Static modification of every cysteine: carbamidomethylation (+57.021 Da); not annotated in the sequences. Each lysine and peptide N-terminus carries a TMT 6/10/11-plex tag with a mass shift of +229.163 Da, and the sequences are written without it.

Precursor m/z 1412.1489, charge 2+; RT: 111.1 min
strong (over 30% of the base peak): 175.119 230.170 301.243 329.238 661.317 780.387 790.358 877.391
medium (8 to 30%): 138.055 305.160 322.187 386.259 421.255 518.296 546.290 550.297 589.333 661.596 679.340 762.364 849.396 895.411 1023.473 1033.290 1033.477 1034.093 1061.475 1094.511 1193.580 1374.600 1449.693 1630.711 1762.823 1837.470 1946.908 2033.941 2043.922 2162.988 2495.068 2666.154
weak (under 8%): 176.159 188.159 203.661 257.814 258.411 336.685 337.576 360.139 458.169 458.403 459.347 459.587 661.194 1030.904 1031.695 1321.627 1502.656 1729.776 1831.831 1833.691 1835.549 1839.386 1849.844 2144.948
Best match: VGCDESPSPSEQQVAQDTEEVFR
Chance of being right: 0.99
Next best: none close
Modified residues: only the fixed ones
Elemental formula: C114[13C]4H184N31[15N]O46S
Calculated monoisotopic mass: 2822.2868 Da
Mass error: -1.2 ppm
Matched intensity: 83%
Bonds covered: 20 of 22
Source protein: Bcl-2 homologous antagonist/killer (Bak1, O08734)
Residues: 12-34
Neutral mass: 2822.283 Da
Residues whose order the peaks leave open: P9-E11
Fragment assignments: 175.119 y1 | 230.170 tag ion | 301.243 a1 | 305.160 y2-NH3 | 322.187 y2 | 329.238 b1 | 360.139 internal TEE | 386.259 b2 | 421.255 y3 | 518.296 a3 | 546.290 b3 | 550.297 y4 | 661.317 b4 | 679.340 y5 | 762.364 a5 | 780.387 y6 | 790.358 b5 | 849.396 a6 | 877.391 b6 | 895.411 y7 | 1023.473 y8 | 1033.477 a8 | 1061.475 b8 | 1094.511 y9 | 1193.580 y10 | 1321.627 y11 | 1374.600 b11 | 1449.693 y12 | 1502.656 b12 | 1630.711 b13 | 1729.776 b14 | 1762.823 y15 | 1831.831 y16-H2O | 1849.844 y16 | 1946.908 y17 | 2033.941 y18 | 2043.922 b17 | 2144.948 b18 | 2162.988 y19 | 2495.068 y22

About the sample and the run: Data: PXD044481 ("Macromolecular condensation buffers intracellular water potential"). Sample species: Mus musculus. Conditions of this sample: material: primary lung fibroblasts; tmt channels: control, hypoosmotic, hyperosmotic, low temperature, high temperature (duplicates) mixed in one run. The peptides come from proteins digested with trypsin. Instrument used: Q Exactive. Fragmentation used: HCD.